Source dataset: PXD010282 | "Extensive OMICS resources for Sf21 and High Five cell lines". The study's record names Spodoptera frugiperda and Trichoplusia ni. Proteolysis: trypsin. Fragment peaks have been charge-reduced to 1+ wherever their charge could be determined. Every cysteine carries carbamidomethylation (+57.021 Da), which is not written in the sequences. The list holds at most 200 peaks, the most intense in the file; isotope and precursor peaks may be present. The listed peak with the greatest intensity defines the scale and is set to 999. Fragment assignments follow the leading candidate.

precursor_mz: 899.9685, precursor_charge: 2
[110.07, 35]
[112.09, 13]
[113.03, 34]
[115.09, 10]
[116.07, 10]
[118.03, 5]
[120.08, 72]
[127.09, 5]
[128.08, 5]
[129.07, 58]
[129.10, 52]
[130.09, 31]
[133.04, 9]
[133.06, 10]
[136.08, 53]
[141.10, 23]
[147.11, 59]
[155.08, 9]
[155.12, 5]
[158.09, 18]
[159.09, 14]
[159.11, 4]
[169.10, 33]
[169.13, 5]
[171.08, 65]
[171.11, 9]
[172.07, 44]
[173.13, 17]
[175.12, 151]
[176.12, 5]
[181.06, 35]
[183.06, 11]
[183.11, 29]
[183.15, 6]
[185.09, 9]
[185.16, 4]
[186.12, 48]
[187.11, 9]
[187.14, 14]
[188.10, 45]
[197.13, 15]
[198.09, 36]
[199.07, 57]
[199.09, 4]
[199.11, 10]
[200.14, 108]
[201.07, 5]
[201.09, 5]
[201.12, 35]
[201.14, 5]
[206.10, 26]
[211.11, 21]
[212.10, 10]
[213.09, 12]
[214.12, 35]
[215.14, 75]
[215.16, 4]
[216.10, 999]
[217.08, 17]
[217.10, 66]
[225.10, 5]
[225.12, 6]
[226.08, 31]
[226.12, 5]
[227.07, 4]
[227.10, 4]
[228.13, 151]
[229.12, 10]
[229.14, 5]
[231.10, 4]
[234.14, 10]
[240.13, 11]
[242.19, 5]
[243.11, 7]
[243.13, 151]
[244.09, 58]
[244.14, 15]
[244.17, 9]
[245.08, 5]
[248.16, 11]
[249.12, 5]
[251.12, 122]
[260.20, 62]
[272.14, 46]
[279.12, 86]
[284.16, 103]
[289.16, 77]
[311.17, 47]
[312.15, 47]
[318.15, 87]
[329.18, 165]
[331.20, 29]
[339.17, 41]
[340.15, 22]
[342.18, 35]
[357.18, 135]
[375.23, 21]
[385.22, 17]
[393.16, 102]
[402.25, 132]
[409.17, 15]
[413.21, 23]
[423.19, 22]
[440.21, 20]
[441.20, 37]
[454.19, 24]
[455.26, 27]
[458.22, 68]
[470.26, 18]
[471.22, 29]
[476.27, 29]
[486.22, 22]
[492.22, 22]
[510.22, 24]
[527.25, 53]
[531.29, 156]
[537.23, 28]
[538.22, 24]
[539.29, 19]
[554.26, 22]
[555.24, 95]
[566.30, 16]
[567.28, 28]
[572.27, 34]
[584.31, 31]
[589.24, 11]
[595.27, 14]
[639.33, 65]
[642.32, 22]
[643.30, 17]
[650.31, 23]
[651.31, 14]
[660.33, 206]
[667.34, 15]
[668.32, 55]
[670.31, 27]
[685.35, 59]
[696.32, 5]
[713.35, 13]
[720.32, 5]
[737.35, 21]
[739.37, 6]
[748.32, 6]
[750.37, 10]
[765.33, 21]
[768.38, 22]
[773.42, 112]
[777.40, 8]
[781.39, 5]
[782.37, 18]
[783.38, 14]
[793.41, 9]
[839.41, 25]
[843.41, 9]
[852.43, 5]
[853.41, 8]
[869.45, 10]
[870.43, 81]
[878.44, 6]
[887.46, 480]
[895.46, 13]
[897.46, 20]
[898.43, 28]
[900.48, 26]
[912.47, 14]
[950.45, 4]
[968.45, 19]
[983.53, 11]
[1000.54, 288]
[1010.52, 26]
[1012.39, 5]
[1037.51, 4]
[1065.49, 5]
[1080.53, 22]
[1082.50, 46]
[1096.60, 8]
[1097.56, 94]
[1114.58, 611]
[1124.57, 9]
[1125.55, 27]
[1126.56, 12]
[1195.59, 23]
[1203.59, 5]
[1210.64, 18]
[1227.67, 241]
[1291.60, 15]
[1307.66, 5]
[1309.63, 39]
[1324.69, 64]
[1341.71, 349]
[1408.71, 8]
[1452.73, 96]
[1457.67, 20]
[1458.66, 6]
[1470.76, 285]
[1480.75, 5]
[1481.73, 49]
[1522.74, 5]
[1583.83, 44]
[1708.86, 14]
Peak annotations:
mz,ion
175.12,y1+ +R
289.16,y2+ +N
402.25,y3+ +L
531.29,y4+ +E
660.33,y5+ +E
773.42,y6+ +I
887.46,y7+ +N
1000.54,y8+ +I
1114.58,y9+ +N
1227.67,y10+ +L
1341.71,y11+ +N
1470.76,y12+ +E
1583.83,y13+ +I
216.10,b2+ +TN
329.18,b3+ +I
458.22,b4+ +E
572.27,b5+ +N
685.35,b6+ +L
912.47,b8+ +NI
158.09,y1-NH3+
272.14,y2-NH3+
385.22,y3-NH3+
642.32,y5-H2O+
643.30,y5-NH3+
869.45,y7-H2O+
870.43,y7-NH3+
1097.56,y9-NH3+
1210.64,y10-NH3+
1324.69,y11-NH3+
1452.73,y12-H2O+
198.09,b2-H2O+
199.07,b2-NH3+
311.17,b3-H2O+
312.15,b3-NH3+
440.21,b4-H2O+
441.20,b4-NH3+
554.26,b5-H2O+
555.24,b5-NH3+
667.34,b6-H2O+
668.32,b6-NH3+
781.39,b7-H2O+
782.37,b7-NH3+
895.46,b8-NH3+
188.10,a2+
200.14,internal NI-CO
215.14,internal IE-CO
225.12,internal IE-H2O
226.08,internal EN-H2O
228.13,internal NI
243.13,internal IE
244.09,internal EN
339.17,internal NIE-H2O
342.18,internal NLN
357.18,internal NIE
455.26,internal NLNI
470.26,internal IENL
471.22,internal NIEN
486.22,internal NIEE
112.09,immonium R-NH3
176.12,y1+ iso1
199.09,b2-H2O+ iso1
217.10,b2+ iso1
229.14,internal NI iso1
244.14,internal IE iso1
Suggested sequence: TNIENLNINIEELNR
P(correct): 0.99
Modified residues: none
Calculated mass: 1797.9221 Da
Error: +0.2 ppm
Bond coverage: 13 of 14
Neutral mass: 1797.922 Da